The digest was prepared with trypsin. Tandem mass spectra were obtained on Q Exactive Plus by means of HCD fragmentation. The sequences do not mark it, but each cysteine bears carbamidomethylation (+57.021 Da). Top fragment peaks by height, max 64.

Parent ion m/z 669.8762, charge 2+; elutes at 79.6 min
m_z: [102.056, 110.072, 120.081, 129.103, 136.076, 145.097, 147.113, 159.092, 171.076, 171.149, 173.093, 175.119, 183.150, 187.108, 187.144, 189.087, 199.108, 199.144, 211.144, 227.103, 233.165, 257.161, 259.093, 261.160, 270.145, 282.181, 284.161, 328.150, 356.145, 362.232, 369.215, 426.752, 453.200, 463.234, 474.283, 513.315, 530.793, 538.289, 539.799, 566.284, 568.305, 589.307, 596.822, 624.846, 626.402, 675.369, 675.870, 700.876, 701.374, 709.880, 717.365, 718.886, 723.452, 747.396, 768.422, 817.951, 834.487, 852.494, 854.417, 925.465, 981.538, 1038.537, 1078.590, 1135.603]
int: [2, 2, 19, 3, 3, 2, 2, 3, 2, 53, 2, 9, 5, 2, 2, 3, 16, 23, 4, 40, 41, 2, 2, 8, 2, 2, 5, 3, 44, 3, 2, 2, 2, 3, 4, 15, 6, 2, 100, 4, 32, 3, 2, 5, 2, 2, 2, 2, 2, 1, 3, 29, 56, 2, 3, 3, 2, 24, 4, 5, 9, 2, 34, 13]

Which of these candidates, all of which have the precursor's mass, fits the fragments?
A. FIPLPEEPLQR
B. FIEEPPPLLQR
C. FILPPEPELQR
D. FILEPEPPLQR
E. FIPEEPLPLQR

Select E (FIPEEPLPLQR). Compare the matched b and y ions: 6 for A, 7 for B, 4 for C, 5 for D and 11 for E.

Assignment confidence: near certain, 99%
Identified fragments:
  175.119 y1
  513.315 y4
  626.402 y5
  723.452 y6
  362.232 y6++
  852.494 y7
  426.752 y7++
  981.538 y8
  1078.590 y9
  539.799 y9++
  261.160 b2
  834.487 y7-H2O
  530.793 y9-H2O++
  233.165 a2
  183.150 internal IP-CO
  199.108 internal PE-CO
  211.144 internal IP
  227.103 internal PE
  259.093 internal EE
  356.145 internal PEE
  453.200 internal PEEP
  566.284 internal PEEPL
  102.056 immonium E
  120.081 immonium F